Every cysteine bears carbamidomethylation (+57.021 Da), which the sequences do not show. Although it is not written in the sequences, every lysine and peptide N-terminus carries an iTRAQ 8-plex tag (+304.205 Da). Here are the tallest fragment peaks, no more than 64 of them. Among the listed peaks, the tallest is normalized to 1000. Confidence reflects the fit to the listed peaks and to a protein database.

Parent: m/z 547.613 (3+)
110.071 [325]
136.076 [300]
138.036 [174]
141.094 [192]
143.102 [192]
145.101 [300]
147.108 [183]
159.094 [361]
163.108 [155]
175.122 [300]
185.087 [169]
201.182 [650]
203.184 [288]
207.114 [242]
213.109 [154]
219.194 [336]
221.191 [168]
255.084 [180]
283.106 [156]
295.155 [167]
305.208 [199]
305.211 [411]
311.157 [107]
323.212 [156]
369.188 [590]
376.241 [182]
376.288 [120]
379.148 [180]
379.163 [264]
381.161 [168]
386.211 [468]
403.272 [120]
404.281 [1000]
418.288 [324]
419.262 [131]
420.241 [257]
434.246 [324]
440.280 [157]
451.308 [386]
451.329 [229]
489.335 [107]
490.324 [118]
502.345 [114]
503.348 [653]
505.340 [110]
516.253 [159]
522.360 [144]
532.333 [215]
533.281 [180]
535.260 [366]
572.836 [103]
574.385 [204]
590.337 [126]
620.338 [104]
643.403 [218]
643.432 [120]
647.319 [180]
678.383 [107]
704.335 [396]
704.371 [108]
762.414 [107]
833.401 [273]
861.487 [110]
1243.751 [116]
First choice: VVASFEGNFPNR
Conf.: 0.99
Elemental formula: C67[13C]7H113N20[15N]O21 | Intensity explained: 34% | Observed mass: 1639.817 Da
Labelled peaks:
- 175.122: y1 +R
- 386.211: y3 +PN
- 533.281: y4 +F
- 647.319: y5 +N
- 704.335: y6 +G
- 833.401: y7 +E
- 404.281: b1 +V
- 503.348: b2 +V
- 574.385: b3 +A
- 369.188: y3-NH3
- 516.253: y4-NH3
- 643.403: b4-H2O
- 376.288: a1
- 305.211: whole tag

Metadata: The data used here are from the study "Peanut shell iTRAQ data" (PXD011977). Sample organism: Arachis hypogaea. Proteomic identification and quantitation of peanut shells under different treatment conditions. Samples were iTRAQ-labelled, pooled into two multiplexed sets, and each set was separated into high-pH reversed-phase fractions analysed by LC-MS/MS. Conditions of this sample: run type: fraction series; material: shell; extract: high-pH reversed-phase peptide fraction; itraq channels: mixed treatment conditions. The peptides result from digestion with trypsin. Instrument: TripleTOF 5600.